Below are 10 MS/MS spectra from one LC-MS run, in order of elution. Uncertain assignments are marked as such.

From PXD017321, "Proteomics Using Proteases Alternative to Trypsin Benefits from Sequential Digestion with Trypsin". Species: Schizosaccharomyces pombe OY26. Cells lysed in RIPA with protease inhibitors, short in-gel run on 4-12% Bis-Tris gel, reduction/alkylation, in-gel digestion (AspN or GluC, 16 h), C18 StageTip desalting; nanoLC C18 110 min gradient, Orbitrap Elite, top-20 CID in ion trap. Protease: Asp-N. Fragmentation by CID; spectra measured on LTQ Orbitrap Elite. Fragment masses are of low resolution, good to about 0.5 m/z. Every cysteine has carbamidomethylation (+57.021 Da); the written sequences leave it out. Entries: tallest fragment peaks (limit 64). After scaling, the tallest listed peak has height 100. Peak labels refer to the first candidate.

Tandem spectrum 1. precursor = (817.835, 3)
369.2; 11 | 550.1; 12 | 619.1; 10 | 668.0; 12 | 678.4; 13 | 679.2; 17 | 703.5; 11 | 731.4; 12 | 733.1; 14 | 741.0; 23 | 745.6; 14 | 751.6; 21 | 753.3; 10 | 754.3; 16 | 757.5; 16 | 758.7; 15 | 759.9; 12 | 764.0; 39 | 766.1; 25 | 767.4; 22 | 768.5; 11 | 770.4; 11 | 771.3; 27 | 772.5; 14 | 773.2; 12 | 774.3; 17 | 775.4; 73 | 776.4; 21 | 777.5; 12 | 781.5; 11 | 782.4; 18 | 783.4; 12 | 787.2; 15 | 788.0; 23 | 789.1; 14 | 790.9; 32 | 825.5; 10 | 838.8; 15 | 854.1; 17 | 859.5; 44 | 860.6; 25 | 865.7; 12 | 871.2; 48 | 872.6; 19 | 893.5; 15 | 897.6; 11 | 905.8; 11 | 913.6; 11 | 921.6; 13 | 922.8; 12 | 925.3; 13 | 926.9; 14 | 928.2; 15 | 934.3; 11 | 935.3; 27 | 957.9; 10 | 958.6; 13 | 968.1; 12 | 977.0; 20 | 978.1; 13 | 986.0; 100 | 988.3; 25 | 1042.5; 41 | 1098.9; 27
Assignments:
859.5 → y(7)
871.2 → y(15)^2
935.3 → y(16)^2
986.0 → y(17)^2
1042.5 → y(18)^2
1098.9 → y(19)^2
369.2 → b(4)
733.1 → b(14)^2 or y(19)^3
860.6 → y(7) isotope
Best candidate: GVVLITKTNPKNAQKPAKLFRK
How sure: probable

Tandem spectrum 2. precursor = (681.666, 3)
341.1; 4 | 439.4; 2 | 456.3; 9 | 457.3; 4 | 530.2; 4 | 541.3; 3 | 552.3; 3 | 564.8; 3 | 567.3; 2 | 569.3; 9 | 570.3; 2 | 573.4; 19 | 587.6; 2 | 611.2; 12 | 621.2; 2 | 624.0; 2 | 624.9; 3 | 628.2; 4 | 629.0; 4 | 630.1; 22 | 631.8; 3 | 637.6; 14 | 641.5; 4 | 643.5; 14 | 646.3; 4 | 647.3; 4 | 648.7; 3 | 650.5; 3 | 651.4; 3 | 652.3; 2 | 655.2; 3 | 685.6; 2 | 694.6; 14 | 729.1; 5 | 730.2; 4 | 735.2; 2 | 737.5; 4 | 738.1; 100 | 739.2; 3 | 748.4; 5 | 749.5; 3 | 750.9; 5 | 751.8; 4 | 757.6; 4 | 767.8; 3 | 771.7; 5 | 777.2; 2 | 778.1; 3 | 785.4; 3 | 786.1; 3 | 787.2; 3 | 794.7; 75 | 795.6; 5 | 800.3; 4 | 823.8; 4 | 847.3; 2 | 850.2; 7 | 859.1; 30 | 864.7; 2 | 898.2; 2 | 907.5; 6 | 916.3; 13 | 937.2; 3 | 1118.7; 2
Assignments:
573.4 → y(10)^2
630.1 → y(11)^2
694.6 → y(12)^2
738.1 → y(13)^2
794.7 → y(14)^2
859.1 → y(15)^2
916.3 → y(16)^2
611.2 → y(16)^3
456.3 → b(4)
569.3 → b(5)
457.3 → b(4) isotope
570.3 → b(5) isotope
Best candidate: DPNEISEISNANSRQNVR
How sure: probable

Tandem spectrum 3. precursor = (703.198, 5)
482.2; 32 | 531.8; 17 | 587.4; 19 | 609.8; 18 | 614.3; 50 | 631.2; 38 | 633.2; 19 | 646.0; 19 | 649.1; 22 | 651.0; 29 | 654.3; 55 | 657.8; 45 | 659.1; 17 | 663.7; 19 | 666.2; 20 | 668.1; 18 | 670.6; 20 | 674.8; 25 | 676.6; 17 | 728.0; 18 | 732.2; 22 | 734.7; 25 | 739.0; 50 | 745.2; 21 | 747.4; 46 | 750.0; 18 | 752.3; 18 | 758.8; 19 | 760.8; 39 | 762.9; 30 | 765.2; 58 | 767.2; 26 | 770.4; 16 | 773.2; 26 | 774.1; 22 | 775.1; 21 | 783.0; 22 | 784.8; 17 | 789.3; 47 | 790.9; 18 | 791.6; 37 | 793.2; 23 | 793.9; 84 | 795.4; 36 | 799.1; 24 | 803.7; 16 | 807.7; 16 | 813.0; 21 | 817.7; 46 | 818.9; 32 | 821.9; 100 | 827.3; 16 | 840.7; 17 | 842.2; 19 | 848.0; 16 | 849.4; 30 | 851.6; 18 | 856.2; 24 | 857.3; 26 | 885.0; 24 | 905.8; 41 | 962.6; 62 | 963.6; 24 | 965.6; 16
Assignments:
752.3 → y(6)
962.6 → y(8)
965.6 → y(17)^2
791.6 → b(15)^2
905.8 → b(17)^2
817.7 → b(23)^3
963.6 → y(8) isotope
Best candidate: DILNATSKSKHSEAVVEILKSAKVPLKNKEFS at M+1
How sure: probable

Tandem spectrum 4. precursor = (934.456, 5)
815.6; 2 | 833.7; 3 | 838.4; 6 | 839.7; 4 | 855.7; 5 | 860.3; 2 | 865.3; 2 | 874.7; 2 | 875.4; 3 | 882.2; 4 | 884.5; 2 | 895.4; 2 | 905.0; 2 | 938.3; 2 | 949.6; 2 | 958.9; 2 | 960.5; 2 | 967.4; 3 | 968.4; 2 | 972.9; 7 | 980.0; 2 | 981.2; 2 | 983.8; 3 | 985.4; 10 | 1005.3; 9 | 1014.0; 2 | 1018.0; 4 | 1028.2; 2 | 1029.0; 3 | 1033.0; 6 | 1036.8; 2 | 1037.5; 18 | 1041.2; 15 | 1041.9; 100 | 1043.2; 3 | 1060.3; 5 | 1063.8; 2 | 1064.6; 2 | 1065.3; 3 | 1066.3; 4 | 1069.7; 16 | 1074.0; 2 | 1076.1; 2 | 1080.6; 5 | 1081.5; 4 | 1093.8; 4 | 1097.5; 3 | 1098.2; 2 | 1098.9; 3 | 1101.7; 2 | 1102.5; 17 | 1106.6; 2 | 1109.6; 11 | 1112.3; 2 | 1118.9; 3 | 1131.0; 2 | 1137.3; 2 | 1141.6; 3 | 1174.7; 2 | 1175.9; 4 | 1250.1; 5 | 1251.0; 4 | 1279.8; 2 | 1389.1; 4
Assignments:
838.4 → y(7)
967.4 → y(8)
968.4 → y(8) isotope
Best candidate: DFNQPETSPKGIIMSAVRNHGCFQYSLHNEKLEPVQVHMQ at M+2
How sure: probable

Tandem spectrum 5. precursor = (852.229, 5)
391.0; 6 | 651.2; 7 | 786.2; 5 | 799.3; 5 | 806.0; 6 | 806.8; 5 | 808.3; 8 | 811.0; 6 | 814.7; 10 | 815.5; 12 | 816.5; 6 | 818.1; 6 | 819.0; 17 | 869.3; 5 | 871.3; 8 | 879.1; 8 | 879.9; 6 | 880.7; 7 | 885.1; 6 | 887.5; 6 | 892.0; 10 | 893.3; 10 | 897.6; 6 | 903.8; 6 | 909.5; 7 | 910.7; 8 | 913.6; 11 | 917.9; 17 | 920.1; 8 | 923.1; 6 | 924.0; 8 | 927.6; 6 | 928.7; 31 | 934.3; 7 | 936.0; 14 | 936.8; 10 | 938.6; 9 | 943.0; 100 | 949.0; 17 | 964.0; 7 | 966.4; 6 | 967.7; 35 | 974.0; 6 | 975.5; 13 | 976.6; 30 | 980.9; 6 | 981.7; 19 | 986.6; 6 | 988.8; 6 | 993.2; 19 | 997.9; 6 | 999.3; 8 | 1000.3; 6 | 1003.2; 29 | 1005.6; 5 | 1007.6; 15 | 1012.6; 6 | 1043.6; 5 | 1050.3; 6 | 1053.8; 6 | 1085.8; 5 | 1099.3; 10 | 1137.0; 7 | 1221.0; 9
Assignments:
1005.6 → y(9)
993.2 → b(19)^2
Best candidate: DELDKFSSPFSSSSSRGGLSHISSRNVSISVPTVLQDVFS at M+1
How sure: likely

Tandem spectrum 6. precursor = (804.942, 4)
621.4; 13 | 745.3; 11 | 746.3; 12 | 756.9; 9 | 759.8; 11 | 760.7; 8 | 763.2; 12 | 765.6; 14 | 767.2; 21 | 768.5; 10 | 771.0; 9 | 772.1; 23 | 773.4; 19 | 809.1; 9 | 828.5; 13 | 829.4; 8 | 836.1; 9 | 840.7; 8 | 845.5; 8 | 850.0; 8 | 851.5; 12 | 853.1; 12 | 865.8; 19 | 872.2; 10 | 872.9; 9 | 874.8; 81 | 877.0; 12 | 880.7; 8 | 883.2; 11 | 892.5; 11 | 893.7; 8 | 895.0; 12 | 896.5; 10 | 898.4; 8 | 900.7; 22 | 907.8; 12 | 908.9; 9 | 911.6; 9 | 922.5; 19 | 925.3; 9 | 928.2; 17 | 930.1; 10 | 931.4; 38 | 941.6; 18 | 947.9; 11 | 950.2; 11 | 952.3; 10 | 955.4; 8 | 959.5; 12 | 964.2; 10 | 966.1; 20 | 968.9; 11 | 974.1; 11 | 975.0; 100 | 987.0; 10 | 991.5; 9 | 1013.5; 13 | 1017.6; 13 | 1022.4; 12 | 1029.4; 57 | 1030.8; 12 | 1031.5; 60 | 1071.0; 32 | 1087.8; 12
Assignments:
874.8 → y(15)^2
931.4 → y(16)^2
975.0 → y(17)^2
1031.5 → y(18)^2
1087.8 → y(19)^2
964.2 → b(17)^2
1029.4 → b(27)^3
Best candidate: DVLKEKESLIISLEESLSNQRQKESSLL at M+1
How sure: likely
Not ruled out: DVLKEKESLIISLEESLSN[+0.9840]QRQKESSLL [unlikely]
Deamidation and a 13C precursor both add about 1 Da.

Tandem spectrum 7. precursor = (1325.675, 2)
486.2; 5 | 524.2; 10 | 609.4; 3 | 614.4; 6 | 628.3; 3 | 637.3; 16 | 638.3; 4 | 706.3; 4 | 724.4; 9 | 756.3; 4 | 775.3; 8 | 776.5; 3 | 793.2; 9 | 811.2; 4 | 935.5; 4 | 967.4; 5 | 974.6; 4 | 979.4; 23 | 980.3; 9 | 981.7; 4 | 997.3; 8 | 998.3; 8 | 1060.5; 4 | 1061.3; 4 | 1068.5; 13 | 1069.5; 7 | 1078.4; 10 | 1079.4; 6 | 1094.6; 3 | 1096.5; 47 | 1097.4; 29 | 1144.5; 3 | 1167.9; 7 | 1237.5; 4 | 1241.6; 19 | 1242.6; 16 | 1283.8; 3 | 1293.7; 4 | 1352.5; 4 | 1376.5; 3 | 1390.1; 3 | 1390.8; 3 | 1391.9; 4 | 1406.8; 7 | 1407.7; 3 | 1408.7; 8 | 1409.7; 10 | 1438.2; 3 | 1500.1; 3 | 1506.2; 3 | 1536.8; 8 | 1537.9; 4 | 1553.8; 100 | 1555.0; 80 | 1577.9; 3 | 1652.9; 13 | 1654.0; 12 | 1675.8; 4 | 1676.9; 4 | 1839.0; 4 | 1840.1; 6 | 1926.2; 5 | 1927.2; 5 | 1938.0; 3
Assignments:
486.2 → y(4)
614.4 → y(5)
974.6 → y(8)
1144.5 → y(10)
1241.6 → y(11)
1553.8 → y(14)
1652.9 → y(15)
1839.0 → y(16)
524.2 → b(5)
637.3 → b(6)
724.4 → b(7)
811.2 → b(8)
997.3 → b(9)
1096.5 → b(10)
1408.7 → b(13)
1675.8 → b(16)
1536.8 → y(14)-NH3
706.3 → b(7)-H2O
793.2 → b(8)-H2O
979.4 → b(9)-H2O
1078.4 → b(10)-H2O
609.4 → a(6)
1068.5 → a(10)
638.3 → b(6) isotope
980.3 → b(9)-H2O isotope
1079.4 → b(10)-H2O isotope
1097.4 → b(10) isotope
1242.6 → y(11) isotope
1537.9 → y(14)-NH3 isotope
1555.0 → y(14) isotope
1654.0 → y(15) isotope
1676.9 → b(16) isotope
Best candidate: DAEHALSSWVPSQPAVNFVKPQIE at M+1
How sure: confident

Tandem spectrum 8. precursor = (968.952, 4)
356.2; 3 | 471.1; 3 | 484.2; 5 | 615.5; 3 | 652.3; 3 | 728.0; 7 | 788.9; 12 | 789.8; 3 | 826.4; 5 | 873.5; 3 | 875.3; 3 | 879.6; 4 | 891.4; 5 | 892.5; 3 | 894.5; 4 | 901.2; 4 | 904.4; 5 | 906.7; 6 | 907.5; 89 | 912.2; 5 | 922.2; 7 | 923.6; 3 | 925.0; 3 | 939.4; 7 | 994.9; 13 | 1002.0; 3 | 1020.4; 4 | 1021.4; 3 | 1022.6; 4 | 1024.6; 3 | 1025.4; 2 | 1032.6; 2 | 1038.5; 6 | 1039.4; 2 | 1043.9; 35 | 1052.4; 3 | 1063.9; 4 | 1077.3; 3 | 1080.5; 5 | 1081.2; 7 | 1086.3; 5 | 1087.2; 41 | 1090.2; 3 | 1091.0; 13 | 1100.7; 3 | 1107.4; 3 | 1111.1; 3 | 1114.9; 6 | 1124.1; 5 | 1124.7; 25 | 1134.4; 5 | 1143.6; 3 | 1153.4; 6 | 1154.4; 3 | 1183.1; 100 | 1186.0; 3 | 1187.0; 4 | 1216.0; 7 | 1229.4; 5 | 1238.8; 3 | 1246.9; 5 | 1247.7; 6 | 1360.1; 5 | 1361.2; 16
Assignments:
904.4 → y(16)^2
1091.0 → y(19)^2
1183.1 → y(21)^2
788.9 → y(21)^3
907.5 → y(24)^3
994.9 → y(26)^3
1043.9 → y(27)^3
1087.2 → y(28)^3
1124.7 → y(29)^3
891.4 → b(7)
1038.5 → b(8)
1153.4 → b(9)
484.2 → b(4)-H2O
1020.4 → b(8)-H2O
1021.4 → b(8)-H2O isotope
1039.4 → b(8) isotope
1154.4 → b(9) isotope
Best candidate: DISWIEFFDPEEPSPEFSFAGAKSTYGKEELYR[+0.9840]
How sure: unlikely

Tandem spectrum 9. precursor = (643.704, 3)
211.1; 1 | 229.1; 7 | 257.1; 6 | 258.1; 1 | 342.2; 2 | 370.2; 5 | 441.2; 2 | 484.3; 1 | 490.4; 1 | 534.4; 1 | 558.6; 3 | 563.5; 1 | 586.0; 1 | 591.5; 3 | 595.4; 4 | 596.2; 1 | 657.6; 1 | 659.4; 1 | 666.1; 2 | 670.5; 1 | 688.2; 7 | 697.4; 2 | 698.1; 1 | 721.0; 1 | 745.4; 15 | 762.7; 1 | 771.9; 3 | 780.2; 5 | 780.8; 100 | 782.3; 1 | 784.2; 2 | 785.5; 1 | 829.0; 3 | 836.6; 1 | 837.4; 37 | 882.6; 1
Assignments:
745.4 → y(13)^2
780.8 → y(14)^2
558.6 → y(15)^3
591.5 → y(16)^3
257.1 → b(2)
370.2 → b(3)
229.1 → a(2)
837.4 → b(8) or y(15)^2
Best candidate: [+42.0106]-DVIANGQPLGRIVFKLF
How sure: probable

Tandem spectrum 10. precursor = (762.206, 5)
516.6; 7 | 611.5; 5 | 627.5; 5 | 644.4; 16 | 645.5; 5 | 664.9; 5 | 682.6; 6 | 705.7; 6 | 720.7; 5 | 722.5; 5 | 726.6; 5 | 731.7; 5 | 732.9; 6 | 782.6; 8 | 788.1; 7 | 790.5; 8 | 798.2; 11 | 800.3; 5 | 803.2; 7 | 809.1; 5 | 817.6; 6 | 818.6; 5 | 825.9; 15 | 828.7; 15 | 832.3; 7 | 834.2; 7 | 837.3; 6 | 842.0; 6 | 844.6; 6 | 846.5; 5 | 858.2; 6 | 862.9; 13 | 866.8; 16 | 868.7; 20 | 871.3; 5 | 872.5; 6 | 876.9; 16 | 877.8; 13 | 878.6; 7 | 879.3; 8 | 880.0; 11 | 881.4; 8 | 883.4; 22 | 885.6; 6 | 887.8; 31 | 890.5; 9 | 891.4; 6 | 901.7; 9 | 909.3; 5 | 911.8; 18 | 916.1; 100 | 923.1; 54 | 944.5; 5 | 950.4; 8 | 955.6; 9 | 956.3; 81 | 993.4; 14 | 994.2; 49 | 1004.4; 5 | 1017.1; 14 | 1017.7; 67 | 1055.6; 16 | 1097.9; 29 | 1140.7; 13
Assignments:
644.4 → y(5)
828.7 → y(7)
916.1 → b(16)^2
994.2 → b(17)^2
798.2 → b(20)^3
880.0 → b(22)^3
923.1 → b(23)^3
956.3 → b(24)^3
1097.9 → b(28)^3
645.5 → y(5) isotope
Best candidate: DDIGYRILGTIEQERAREYIMNEVLALQKQLQ at M+1
How sure: probable